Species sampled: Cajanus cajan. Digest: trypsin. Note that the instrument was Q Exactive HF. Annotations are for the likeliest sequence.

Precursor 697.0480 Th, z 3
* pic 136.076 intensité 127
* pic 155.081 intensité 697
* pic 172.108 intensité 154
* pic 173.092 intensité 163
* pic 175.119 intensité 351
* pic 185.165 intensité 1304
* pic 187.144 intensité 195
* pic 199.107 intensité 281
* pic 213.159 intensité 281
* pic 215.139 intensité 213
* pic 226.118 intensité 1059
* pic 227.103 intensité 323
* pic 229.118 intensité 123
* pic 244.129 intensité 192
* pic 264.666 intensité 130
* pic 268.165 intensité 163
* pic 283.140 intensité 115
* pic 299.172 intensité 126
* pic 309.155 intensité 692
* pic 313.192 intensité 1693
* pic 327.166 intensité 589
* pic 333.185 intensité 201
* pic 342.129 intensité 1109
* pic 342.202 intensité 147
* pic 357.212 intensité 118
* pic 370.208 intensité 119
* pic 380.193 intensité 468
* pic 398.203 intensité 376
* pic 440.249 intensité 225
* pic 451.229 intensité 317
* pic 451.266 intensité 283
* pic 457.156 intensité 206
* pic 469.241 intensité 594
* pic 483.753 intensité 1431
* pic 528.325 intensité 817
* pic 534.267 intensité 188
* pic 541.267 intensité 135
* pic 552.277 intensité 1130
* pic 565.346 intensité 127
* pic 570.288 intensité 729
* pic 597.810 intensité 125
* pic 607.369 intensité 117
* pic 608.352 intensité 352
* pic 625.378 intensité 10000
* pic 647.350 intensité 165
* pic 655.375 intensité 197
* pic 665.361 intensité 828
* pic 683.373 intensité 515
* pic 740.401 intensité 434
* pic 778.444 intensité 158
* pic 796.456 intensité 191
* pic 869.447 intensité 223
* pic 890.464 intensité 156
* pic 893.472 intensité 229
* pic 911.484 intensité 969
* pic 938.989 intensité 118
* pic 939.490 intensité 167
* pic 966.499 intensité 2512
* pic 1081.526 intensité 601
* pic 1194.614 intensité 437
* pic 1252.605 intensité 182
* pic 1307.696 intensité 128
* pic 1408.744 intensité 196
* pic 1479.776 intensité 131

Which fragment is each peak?
175.12 → y1 +R
528.33 → y4 +PQK
264.67 → y4^2
625.38 → y5 +P
313.19 → y5^2
740.40 → y6 +D
869.45 → y7 +E
966.50 → y8 +P
483.75 → y8^2
1081.53 → y9 +D
541.27 → y9^2
1194.61 → y10 +L
597.81 → y10^2
1307.70 → y11 +L
1408.74 → y12 +T
1479.78 → y13 +A
890.46 → y17^2
938.99 → y18^2 +P
213.16 → b2 +LV
608.35 → y5-NH3
185.17 → a2
155.08 → internal PG
173.09 → internal AT
187.14 → internal TL-CO
199.11 → internal PE-CO
215.14 → internal TL
226.12 → internal PQ
227.10 → internal PE
229.12 → internal LD
244.13 → internal ATA
327.17 → internal PGAT
342.13 → internal DPE
342.20 → internal LLD
357.21 → internal AATL
398.20 → internal PGATA
451.27 → internal PPQK
457.16 → internal DPED
469.24 → internal PGATAA
939.49 → y18^2 iso1

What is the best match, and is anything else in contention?
- LVPGATAATLLDPEDPPQKR 99%

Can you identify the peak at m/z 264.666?
The identity of the m/z 264.666 peak is y4^2: the last 4 residues (PQKR), charge 2+.

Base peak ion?
m/z 625.378 = y5; the last 5 residues (PPQKR), charge 1+.